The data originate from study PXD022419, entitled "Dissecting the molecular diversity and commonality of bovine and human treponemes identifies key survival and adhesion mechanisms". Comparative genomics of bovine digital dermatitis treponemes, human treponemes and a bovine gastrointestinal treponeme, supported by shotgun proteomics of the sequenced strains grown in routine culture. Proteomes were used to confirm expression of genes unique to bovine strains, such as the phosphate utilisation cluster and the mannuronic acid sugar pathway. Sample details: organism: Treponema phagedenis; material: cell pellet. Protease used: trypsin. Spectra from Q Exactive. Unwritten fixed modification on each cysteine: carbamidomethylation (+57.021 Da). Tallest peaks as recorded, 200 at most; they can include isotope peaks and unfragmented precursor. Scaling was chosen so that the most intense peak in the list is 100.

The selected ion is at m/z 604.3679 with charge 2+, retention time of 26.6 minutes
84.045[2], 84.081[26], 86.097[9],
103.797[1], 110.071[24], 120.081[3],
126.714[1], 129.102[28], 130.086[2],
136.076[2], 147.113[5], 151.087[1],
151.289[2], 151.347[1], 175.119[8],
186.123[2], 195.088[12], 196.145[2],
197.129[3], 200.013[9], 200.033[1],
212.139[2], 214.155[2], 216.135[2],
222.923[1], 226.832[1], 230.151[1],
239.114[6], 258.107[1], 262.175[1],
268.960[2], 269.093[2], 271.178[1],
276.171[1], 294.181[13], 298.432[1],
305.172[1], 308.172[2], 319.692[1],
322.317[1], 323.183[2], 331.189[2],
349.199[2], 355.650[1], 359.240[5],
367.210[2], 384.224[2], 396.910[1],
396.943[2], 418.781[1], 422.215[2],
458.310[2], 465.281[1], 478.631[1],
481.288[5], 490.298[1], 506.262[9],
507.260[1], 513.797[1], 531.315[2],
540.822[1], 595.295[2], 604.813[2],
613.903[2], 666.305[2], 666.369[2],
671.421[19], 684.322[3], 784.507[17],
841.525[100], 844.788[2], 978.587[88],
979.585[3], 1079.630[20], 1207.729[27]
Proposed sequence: KTHGINVVAIR [0.99]
Bond coverage: 8 of 10
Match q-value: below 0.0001
Fragment annotation:
m/z 84.081: immonium K-NH3
m/z 86.097: immonium L/I
m/z 110.071: immonium H
m/z 175.119: y(1)
m/z 195.088: internal-HG
m/z 212.139: b(2)-H2O
m/z 230.151: b(2)
m/z 239.114: internal-TH
m/z 271.178: y(2)-NH3
m/z 308.172: internal-HGI
m/z 349.199: b(3)-H2O
m/z 359.240: y(3)
m/z 367.210: b(3)
m/z 384.224: internal-GINV
m/z 422.215: internal-HGIN
m/z 458.310: y(4)
m/z 481.288: y(9)-NH3²⁺
m/z 531.315: y(10)-H2O²⁺
m/z 671.421: y(6)
m/z 784.507: y(7)
m/z 841.525: y(8)
m/z 978.587: y(9)
m/z 979.585: y(9)+i
m/z 1079.630: y(10)
m/z 1207.729: precursor